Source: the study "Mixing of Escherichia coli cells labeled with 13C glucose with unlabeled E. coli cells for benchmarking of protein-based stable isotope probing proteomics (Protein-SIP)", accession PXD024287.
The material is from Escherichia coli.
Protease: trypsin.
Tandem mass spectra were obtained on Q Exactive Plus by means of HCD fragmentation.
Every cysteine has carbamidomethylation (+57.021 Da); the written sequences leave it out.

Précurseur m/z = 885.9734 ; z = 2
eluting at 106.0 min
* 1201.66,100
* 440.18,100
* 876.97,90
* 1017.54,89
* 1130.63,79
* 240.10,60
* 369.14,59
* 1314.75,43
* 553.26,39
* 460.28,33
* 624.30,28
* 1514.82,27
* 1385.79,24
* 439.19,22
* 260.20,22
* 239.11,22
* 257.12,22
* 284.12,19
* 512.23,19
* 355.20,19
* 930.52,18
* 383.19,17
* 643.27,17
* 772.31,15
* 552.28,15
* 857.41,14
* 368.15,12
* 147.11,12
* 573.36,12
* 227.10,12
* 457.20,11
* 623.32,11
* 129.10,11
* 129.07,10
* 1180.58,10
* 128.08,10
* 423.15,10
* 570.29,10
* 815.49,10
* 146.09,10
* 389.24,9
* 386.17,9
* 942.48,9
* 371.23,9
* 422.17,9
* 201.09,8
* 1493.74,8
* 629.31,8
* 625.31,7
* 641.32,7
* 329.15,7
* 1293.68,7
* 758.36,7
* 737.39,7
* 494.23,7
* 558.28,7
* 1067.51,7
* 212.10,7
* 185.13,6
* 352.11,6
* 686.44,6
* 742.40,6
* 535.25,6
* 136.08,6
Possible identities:
- QQEALALSDELIAELK (confidence 90%)
Modified residues: none
Elemental formula: C77H131N19O28
Theoretical neutral mass: 1769.9411 Da
Error: -5.0 ppm
Bond coverage: 14 of 15
Organism: Escherichia coli
Precursor neutral mass: 1769.932 Da
Order not shown by the fragments: none
Matched peaks: 147.11 (y(1)); 260.20 (y(2)); 389.24 (y(3)); 460.28 (y(4)); 573.36 (y(5)); 686.44 (y(6)); 815.49 (y(7)); 930.52 (y(8)); 1017.54 (y(9)); 1130.63 (y(10)); 1201.66 (y(11)); 1314.75 (y(12)); 1385.79 (y(13)); 1514.82 (y(14)); 257.12 (b(2)); 386.17 (b(3)); 457.20 (b(4)); 570.29 (b(5)); 641.32 (b(6)); 129.10 (y(1)-18); 371.23 (y(3)-18); 239.11 (b(2)-18); 240.10 (b(2)-17); 368.15 (b(3)-18); 369.14 (b(3)-17); 439.19 (b(4)-18); 440.18 (b(4)-17); 552.28 (b(5)-18); 553.26 (b(5)-17); 623.32 (b(6)-18); 624.30 (b(6)-17); 737.39 (b(7)-17); 1067.51 (b(10)-18); 1180.58 (b(11)-18); 1293.68 (b(12)-18); 1493.74 (b(14)-18); 876.97 (precursor-18^2+); 185.13 (int. AL); 201.09 (int. EA); 329.15 (int. QEA)